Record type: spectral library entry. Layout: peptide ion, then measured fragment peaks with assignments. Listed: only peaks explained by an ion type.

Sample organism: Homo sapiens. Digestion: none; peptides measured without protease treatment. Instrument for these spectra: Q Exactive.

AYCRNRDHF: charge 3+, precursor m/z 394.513
mz=110.0713 ab=39 ann=immonium H
mz=112.0870 ab=2 ann=immonium R-NH3
mz=120.0807 ab=100 ann=immonium F
mz=136.0755 ab=47 ann=immonium Y
mz=166.0858 ab=23 ann=y1
mz=207.1120 ab=20 ann=a2
mz=235.1077 ab=2 ann=b2
mz=239.0847 ab=2 ann=internal-YC-CO
mz=267.0798 ab=61 ann=internal-YC
mz=303.1439 ab=6 ann=y2
mz=382.6827 ab=2 ann=b6 2+
mz=499.7212 ab=2 ann=b8-H2O 2+
mz=500.2129 ab=2 ann=b8-NH3 2+
mz=546.7443 ab=2 ann=y8-H2O 2+
mz=879.3827 ab=84 ann=b7
mz=947.4218 ab=15 ann=y7
mz=988.4515 ab=25 ann=a8
mz=1016.4425 ab=13 ann=b8
mz=1110.4841 ab=25 ann=y8
Reliability: almost certain, 98%